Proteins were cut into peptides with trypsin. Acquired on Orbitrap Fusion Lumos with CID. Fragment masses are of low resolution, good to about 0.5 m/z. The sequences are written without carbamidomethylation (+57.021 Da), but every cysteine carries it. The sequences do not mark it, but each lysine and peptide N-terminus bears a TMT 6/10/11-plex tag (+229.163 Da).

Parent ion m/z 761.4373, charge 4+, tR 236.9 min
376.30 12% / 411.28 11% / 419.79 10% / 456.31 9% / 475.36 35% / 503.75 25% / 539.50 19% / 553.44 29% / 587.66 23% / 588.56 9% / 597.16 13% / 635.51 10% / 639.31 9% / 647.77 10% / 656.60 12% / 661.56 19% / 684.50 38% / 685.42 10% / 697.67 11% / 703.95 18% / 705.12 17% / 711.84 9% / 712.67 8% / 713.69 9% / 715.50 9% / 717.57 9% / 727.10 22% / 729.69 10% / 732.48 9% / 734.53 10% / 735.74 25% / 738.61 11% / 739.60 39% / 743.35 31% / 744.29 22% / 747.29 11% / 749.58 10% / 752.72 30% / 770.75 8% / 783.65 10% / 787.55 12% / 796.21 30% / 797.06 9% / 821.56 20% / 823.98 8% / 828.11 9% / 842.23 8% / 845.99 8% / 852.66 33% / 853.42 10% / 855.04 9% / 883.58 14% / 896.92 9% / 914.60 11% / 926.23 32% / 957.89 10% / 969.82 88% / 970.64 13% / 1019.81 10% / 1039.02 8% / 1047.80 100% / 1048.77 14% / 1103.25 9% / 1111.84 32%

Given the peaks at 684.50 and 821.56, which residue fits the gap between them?
For a gap of 137.06, the match is histidine (H), with residue mass 137.06.

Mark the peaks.
739.60 y11²⁺, 796.21 y12²⁺, 852.66 y13²⁺, 926.23 y14²⁺, 969.82 y15²⁺, 1047.80 y17²⁺, 1111.84 y18²⁺, 456.31 b2, 684.50 b4, 821.56 b5, 411.28 b5²⁺, 475.36 b6²⁺, 553.44 b8²⁺, 597.16 b9²⁺, 727.10 b11²⁺, 783.65 b12²⁺, 883.58 b14²⁺, 685.42 b4 iso1

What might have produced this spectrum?
- LLVEHQGVSFLLAEMAMKVELAR 99%